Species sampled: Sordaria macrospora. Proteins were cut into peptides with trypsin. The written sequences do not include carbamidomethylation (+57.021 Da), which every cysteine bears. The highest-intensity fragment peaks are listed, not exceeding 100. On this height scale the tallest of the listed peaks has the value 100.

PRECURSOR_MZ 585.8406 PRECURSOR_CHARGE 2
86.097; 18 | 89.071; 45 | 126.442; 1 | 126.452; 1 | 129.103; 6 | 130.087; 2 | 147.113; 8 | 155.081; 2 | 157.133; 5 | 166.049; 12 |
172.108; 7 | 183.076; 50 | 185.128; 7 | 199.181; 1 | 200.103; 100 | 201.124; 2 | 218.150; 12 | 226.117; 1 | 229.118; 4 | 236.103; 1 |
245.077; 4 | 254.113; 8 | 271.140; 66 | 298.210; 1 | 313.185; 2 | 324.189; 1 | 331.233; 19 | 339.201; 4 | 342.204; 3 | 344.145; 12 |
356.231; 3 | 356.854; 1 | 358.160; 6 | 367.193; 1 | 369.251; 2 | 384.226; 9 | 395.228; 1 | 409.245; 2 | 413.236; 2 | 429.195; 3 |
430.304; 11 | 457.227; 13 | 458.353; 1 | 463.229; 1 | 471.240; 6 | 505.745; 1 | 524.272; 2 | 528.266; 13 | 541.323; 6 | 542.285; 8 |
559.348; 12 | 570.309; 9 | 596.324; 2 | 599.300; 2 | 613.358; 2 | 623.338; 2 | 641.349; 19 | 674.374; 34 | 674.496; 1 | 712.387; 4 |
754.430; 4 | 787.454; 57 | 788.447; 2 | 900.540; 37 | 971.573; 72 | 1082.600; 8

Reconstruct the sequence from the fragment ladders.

Precursor m/z = 585.8406, charge = 2+, neutral mass = 1169.667 Da.

With water plus a proton (19.018) as the starting point, the y ladder from the C-terminus reads:
y1 147.113: +128.095 = K
y2 218.150: +71.037 = A
y3 331.233: +113.083 = L/I
y4 430.304: +99.071 = V
y5 559.348: +129.044 = E
y6 674.374: +115.026 = D
y7 787.454: +113.080 = L/I
y8 900.540: +113.086 = L/I
y9 971.573: +71.033 = A
Step from the last y ion to MH+: 199.10 = a gap consistent with A + Q

We read the b series from the N-terminus, starting from a proton (1.007):
b2 200.103: +199.096 = a gap consistent with A + Q
b3 271.140: +71.037 = A
b4 384.226: +113.086 = L/I

From these steps alone: (199.096 Da)ALLDEVLAK. I and L are not distinguished.

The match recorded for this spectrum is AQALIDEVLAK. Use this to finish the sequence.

The gap of 199.096 is AQ, calculated 199.096.
Calculated mass 1169.666 Da; observed 1169.667 Da.

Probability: 99%
What each peak is:
imm L/I	86.097
y1-H2O+	129.103
y1-NH3+	130.087
y1+	147.113
internal AL-CO	157.133
a2+	172.108
b2-NH3+	183.076
internal AL	185.128
b2+	200.103
y2-NH3+	201.124
y2+	218.150
internal ID	229.118
internal DE	245.077
b3-NH3+	254.113
b3+	271.140
internal ALI	298.210
internal QAL	313.185
y3+	331.233
internal LID	342.204
internal DEV	344.145
a4+	356.231
internal IDE	358.160
b4-NH3+	367.193
b4+	384.226
y4+	430.304
internal IDEV	457.227
y10-H2O++	541.323
y5+	559.348
y6+	674.374
y7+	787.454
y8+	900.540
y9+	971.573
y10-NH3+	1082.600